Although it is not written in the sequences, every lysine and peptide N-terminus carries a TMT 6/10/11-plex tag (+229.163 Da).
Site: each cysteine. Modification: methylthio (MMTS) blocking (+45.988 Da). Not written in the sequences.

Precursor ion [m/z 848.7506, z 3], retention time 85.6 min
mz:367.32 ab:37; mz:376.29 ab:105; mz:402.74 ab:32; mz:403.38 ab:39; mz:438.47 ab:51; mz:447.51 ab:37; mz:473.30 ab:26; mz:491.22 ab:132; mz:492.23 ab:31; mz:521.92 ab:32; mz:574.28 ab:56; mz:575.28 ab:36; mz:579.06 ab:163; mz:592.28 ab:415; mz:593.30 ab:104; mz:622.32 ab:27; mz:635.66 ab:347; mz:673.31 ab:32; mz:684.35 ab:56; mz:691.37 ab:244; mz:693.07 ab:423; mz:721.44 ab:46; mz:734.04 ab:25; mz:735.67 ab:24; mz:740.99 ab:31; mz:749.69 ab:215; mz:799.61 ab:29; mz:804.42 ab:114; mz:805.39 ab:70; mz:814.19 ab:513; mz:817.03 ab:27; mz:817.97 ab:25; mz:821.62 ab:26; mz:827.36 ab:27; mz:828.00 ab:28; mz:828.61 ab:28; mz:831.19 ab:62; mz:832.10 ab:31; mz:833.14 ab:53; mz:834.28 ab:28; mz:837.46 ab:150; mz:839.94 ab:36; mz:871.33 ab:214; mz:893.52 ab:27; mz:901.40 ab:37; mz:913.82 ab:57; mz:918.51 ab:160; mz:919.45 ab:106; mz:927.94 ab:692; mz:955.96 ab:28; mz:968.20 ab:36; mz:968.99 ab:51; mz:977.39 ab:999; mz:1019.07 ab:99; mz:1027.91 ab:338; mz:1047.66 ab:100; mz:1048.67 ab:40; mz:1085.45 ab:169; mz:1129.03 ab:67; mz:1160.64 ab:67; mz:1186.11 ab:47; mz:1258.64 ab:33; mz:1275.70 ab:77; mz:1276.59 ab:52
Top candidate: HPSAVTACNLDLENLVTDSNR 99%
Mods: only the fixed ones
Molecular formula: C102[13C]4H175N30[15N]O37S2
Mass error: -0.4 ppm
Matched intensity: 82%
Cleavages seen: 15 of 20
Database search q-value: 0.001
Protein match: Coatomer subunit gamma-1 (COPG1, Q9Y678)
Organism: Homo sapiens
Precursor neutral mass: 2543.230 Da
Fragment matches:
977.39,b16++
927.94,b15++
814.19,b13++
693.07,b11++
592.28,y5
635.66,b10++
1027.91,b17++
691.37,y6
749.69,b12++
871.33,b14++
1085.45,b18++
579.06,b9++
918.51,y8
491.22,y4
804.42,y7
919.45,y8 13C
376.29,y3
593.30,y5 13C
1047.66,y9
1275.70,y11
805.39,y7 13C
1160.64,y10
574.28,y5-H2O
1276.59,y11 13C
721.44,b5
1048.67,y9 13C
367.32,b1
1258.64,y11-NH3
521.92,b8++
492.23,y4 13C
893.52,b7
622.32,b4
473.30,y4-H2O

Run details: Sample origin: Homo sapiens. Protease for the digest: trypsin. Which instrument and fragmentation? Orbitrap Fusion Lumos and CID. Expect fragment mass errors of up to 0.5 m/z.